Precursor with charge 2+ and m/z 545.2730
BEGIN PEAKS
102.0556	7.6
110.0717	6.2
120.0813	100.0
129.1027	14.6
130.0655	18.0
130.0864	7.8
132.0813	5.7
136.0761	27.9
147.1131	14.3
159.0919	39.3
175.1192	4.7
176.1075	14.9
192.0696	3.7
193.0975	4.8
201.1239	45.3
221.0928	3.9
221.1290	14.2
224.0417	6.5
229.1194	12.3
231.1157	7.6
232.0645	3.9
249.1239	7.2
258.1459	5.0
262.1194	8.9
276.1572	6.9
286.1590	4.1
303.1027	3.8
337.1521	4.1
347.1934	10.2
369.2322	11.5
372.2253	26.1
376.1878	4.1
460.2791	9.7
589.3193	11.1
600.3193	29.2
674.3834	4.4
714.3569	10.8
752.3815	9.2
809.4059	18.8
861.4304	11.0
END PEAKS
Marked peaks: 147.1131: y(1); 372.2253: y(4); 600.3193: y(6); 714.3569: y(7); 861.4304: y(8); 229.1194: b(2); 376.1878: b(3); 129.1027: y(1)-H2O; 130.0864: y(1)-NH3; 258.1459: y(3)-NH3; 201.1239: a(2); 262.1194: int FN; 120.0813: F immonium
Best candidate: DIFNPMPAGK, 99%
PTMs: none
Molecular formula: C49H76N12O14S
Theoretical neutral mass: 1088.5325 Da
Error: -0.9 ppm
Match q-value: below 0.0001
Source protein: Uncharacterized HTH-type transcriptional regulator YerO (yerO, O31500)
Taxon: Bacillus subtilis
Precursor neutral mass: 1088.531 Da
Order not shown by the fragments: D1-I2, P5-M6, P7-G9

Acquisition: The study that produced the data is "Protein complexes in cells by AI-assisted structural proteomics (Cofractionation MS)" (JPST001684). Origin (species): Bacillus subtilis subsp. subtilis str. 168. The sample: strain: 168. Digestion: trypsin. The instrument was Q Exactive.